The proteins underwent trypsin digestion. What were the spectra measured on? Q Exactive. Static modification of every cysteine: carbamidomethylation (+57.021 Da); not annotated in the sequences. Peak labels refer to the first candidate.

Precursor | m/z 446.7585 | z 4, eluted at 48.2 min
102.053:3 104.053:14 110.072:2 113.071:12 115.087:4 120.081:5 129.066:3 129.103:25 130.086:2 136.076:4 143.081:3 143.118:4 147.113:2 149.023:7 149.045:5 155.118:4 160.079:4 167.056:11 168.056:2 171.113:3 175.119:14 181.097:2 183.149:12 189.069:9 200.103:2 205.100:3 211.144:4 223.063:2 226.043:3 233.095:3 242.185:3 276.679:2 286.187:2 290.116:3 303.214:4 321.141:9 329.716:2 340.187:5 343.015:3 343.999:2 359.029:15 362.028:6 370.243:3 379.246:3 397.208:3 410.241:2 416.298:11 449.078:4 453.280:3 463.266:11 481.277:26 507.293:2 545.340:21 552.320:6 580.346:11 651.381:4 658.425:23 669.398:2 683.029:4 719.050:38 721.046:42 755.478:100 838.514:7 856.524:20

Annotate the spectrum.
[(175.119, "y1 +R"), (303.214, "y2 +K"), (416.298, "y3 +L"), (545.340, "y4 +E"), (658.425, "y5 +L"), (329.716, "y5(2+)"), (755.478, "y6 +P"), (856.524, "y7 +T"), (669.398, "b7"), (286.187, "y2-NH3"), (838.514, "y7-H2O"), (410.241, "b4-H2O"), (481.277, "b5-H2O"), (580.346, "b6-H2O"), (651.381, "b7-H2O"), (102.053, "a1"), (115.087, "int AA-CO"), (129.066, "int AG"), (143.081, "int AA"), (143.118, "int GL-CO"), (171.113, "int GL"), (183.149, "int PL-CO"), (189.069, "int GM"), (200.103, "int AAG"), (205.100, "int MT-CO"), (211.144, "int PL"), (233.095, "int MT"), (242.185, "int LK"), (290.116, "int GMT"), (340.187, "int PLE"), (370.243, "int GLKA"), (104.053, "imm(M)")]

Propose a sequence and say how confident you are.
1) EGLKAVAAGMTPLELKR: 99%

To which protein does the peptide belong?
Chaperonin GroEL (groL, A0A0B7GQ81, Treponema phagedenis), residues 101 to 117 (shared; other genes: 2).

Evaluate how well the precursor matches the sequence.
From the calculated m/z, 446.7579, an error of +1.3 ppm follows.

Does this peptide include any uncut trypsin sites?
Count: 2. Location: after K4 and K16.